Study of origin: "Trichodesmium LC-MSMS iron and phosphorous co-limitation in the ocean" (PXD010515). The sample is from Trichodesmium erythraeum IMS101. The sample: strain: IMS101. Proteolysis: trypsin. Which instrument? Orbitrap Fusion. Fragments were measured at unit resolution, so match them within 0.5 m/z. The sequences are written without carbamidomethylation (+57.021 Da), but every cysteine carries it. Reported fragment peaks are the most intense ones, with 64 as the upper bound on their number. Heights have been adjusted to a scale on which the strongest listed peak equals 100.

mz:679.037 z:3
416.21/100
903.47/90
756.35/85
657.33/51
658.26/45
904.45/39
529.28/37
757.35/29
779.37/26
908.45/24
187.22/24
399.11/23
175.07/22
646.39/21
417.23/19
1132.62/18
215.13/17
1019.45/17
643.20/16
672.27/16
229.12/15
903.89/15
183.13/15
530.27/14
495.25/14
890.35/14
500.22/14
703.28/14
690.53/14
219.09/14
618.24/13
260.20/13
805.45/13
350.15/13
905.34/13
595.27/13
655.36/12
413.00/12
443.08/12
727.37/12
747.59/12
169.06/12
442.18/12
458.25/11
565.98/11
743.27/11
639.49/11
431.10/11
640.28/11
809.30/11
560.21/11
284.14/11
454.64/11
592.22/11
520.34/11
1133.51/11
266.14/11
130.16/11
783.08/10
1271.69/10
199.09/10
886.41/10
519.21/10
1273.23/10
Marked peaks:
175.07	y1
215.13	b2
416.21	y4
417.23	y4 M+1
529.28	y5
530.27	y5 M+1
560.21	b5-NH3
565.98	y10^2
657.33	y6
756.35	y7
757.35	y7 M+1
886.41	y8-NH3
903.47	y8
1019.45	b9
1132.62	b10
1133.51	b10 M+1
Rank 1: TLFQSLTNNLFVQLPGSR, probability 0.99
Modified residues: none; Intensity explained: 43%; From protein: UDP-N-acetylmuramoyl-tripeptide--D-alanyl-D-alanine ligase (murF, Q118X3); Protein positions: 310-327; Species: Trichodesmium erythraeum; Precursor neutral mass: 2034.089 Da; Residues whose order the peaks leave open: T1-L2, F3-N8, P15-S17